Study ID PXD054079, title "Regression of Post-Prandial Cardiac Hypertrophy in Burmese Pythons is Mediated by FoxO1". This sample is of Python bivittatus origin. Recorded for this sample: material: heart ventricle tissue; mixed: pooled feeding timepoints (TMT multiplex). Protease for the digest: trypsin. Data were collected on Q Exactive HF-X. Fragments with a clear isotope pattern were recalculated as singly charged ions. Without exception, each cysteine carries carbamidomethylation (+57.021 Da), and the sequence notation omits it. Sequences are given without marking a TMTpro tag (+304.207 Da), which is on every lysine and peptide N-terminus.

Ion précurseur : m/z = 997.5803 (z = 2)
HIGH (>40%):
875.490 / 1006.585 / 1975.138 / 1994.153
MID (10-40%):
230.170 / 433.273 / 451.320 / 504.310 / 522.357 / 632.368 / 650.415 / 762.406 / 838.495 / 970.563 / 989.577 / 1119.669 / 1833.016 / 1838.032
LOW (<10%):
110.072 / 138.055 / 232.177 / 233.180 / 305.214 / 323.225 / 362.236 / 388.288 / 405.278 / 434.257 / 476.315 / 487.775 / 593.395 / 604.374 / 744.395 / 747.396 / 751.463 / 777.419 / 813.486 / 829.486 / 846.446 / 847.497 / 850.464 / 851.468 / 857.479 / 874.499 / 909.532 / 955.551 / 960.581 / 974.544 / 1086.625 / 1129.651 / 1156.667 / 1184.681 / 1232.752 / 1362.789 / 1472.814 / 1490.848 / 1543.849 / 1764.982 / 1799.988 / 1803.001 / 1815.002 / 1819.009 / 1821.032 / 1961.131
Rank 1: no reliable match